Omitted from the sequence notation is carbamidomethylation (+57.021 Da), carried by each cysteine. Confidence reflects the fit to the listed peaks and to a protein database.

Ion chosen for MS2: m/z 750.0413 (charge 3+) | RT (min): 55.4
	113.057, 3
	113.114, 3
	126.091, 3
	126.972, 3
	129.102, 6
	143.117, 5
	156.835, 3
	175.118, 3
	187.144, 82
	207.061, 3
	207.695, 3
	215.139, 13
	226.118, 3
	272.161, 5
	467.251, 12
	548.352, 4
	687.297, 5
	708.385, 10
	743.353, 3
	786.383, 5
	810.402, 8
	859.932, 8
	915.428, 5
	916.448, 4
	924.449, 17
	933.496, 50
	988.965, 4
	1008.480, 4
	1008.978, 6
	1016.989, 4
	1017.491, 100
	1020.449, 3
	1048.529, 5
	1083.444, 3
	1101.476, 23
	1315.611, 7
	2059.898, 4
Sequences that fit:
#1 TLGEEVTRDQADPQCLFLR	99%
Chemical formula: C95H154N28O33S | Calculated monoisotopic mass: 2247.0954 Da | Intensity explained: 79% | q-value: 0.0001 | Protein's organism: Mus musculus | Neutral mass: 2247.102 Da | Order taken from the database: T1-L2, T7-A11, P13-Q14, L16-L18
Assigned peaks: y1 = 175.118, a2 = 187.144, b2 = 215.139, internal-PQ = 226.118, b3 = 272.161, y7²⁺ = 467.251, y4 = 548.352, y5 = 708.385, y13²⁺ = 810.402, y14²⁺ = 859.932, y15²⁺ = 924.449, y7 = 933.496, y16²⁺ = 988.965, y17-H2O²⁺ = 1008.480, y17-NH3²⁺ = 1008.978, y17²⁺ = 1017.491, y8 = 1048.529, b12 = 1315.611

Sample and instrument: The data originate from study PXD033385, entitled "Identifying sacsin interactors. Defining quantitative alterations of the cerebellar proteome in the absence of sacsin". The study's record names Homo sapiens and Mus musculus. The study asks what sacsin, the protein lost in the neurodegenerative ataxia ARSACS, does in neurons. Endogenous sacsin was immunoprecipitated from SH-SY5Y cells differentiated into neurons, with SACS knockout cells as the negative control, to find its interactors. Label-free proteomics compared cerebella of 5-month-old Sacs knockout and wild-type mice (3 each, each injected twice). Sample details: strain: C57BL/6; material: cerebellum; genotype: Sacs knockout; extract: whole tissue lysate (8 M urea); method: Orbitrap Exploris 480. Enzyme used for proteolysis: trypsin. Precursors were fragmented using HCD.